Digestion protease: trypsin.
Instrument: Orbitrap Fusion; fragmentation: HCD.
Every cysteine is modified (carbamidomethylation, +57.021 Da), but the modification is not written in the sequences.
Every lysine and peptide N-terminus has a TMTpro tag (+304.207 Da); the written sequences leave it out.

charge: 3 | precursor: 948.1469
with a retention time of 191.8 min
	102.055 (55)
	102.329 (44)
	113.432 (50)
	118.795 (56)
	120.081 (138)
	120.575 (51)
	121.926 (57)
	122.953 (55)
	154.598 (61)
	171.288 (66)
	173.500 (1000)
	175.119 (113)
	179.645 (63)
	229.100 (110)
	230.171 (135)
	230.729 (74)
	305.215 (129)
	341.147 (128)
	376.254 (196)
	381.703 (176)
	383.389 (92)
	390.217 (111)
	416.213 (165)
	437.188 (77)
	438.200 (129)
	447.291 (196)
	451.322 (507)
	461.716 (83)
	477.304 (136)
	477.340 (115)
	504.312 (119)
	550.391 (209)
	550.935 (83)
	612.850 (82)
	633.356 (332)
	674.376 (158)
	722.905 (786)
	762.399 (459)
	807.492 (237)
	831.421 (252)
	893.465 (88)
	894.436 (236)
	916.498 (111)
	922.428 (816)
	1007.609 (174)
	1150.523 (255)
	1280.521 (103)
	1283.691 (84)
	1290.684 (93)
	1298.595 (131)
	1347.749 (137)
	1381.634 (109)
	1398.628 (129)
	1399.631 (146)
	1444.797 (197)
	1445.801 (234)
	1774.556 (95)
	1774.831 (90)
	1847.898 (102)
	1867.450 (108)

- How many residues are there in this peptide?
  The peptide has 21 residues.

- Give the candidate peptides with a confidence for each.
  AAGEECPMFTPPGGETVEQVK
P(correct): 99%

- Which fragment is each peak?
  102.055 immonium E, 120.081 immonium F, 229.100 int. PM, 305.215 tag ion, 341.147 int. PGGE, 376.254 b1, 438.200 int. PPGGE, 447.291 b2, 451.322 y1, 504.312 b3, 550.391 y2, 633.356 b4, 674.376 y10 2+, 722.905 y11 2+, 762.399 b5, 807.492 y4, 894.436 a6, 922.428 b6, 1007.609 y6, 1150.523 b8, 1347.749 y10, 1444.797 y11, 1445.801 y11 isotope

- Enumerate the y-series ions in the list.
  y1, y2, y4, y6, y10 and y11.

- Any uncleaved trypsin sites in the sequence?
  No site was missed.